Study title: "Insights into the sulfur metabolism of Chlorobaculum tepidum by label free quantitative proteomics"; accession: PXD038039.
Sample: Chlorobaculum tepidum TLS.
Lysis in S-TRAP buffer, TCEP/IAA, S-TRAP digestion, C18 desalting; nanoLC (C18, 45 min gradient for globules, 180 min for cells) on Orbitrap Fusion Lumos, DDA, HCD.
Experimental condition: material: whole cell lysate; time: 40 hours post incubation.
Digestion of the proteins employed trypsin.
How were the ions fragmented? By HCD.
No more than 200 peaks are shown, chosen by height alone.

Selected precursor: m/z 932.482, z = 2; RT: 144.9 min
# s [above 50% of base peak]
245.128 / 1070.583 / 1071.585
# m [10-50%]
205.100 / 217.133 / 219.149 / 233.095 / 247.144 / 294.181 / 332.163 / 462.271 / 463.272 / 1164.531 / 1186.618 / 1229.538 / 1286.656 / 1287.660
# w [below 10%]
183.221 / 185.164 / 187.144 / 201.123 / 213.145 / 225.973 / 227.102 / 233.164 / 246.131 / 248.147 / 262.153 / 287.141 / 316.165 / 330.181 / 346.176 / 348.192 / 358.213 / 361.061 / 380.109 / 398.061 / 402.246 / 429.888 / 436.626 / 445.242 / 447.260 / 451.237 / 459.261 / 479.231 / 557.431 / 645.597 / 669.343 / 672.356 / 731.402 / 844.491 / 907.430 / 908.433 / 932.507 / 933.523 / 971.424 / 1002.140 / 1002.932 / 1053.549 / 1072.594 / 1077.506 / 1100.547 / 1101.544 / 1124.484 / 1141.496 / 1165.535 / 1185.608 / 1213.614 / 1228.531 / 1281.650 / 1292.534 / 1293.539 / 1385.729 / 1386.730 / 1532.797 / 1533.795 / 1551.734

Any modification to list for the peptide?
None to report.

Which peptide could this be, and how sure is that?
TMVFVTDPELTEVVQR (0.99)

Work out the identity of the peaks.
{"205.100": "a2", "233.095": "b2", "330.181": "internal FVT-H2O", "332.163": "b3", "348.192": "internal FVT", "402.246": "y3", "447.260": "internal VFVT", "451.237": "a4", "479.231": "b4", "669.343": "internal PELTEV", "731.402": "y6", "844.491": "y7", "1053.549": "y9-NH3", "1070.583": "y9", "1071.585": "y9 13C", "1072.594": "y9 13C2", "1185.608": "y10", "1186.618": "y10 13C", "1286.656": "y11", "1287.660": "y11 13C", "1385.729": "y12", "1386.730": "y12 13C", "1532.797": "y13", "1533.795": "y13 13C"}

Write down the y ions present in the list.
y3, y6, y7, y9, y10, y11, y12 and y13.

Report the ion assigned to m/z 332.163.
Peak m/z 332.163 -> b3: the first 3 residues (TMV), charge 1+.